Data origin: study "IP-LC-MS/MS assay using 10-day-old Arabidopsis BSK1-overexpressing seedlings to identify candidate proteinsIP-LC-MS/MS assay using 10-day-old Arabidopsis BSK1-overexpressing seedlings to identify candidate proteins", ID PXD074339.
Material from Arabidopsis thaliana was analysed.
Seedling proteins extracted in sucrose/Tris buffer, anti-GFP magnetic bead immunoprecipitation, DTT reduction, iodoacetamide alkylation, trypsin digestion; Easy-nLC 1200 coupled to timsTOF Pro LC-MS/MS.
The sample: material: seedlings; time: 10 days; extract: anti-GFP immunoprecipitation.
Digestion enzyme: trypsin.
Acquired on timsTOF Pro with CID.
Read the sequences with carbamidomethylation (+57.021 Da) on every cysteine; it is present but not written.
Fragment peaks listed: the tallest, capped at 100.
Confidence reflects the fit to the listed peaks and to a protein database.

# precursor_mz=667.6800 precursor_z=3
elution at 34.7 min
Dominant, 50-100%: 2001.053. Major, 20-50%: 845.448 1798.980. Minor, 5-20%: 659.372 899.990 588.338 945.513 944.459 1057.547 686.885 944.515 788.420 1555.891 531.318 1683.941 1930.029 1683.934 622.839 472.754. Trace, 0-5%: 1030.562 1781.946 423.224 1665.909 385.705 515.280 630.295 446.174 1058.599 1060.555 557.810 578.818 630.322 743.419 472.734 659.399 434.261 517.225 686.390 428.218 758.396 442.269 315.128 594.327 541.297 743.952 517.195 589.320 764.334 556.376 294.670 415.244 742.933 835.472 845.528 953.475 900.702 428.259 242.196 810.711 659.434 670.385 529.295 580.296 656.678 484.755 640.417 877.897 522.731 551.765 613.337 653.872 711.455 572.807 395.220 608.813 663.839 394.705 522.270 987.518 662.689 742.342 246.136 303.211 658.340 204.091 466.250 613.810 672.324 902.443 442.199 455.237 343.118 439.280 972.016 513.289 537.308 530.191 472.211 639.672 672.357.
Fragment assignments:
294.670 → y5(2+)
303.211 → y2
385.705 → y7-H2O(2+)
394.705 → y7(2+)
423.224 → y8(2+)
428.218 → int. DQAL
434.261 → y3
442.269 → int. ALKE
446.174 → b4
472.734 → b9(2+)
472.754 → y9(2+)
529.295 → y10(2+)
531.318 → y4
557.810 → y11(2+)
578.818 → b11(2+)
588.338 → y5
613.337 → y12-H2O(2+)
613.810 → y12-NH3(2+)
630.295 → b6
659.372 → y6
686.390 → y13(2+)
742.933 → y14(2+)
758.396 → b7
788.420 → y7
845.448 → y8
899.990 → y17(2+)
944.459 → b9
944.515 → y9
1057.547 → b10
1555.891 → y15
1665.909 → y16-H2O
1683.934 → y16
1781.946 → y17-NH3
1798.980 → y17
1930.029 → y18
2001.053 → precursor
Top hit: AMDQALKEGIVGEAGPMKR
Conf.: very strong
Mods: none; Theoretical neutral mass: 2000.0183 Da; Precursor mass error: -0.1 ppm; Intensity explained: 70%; Bonds covered: 17 of 18; Neutral mass: 2000.018 Da; Residues the ladder does not order: K18-R19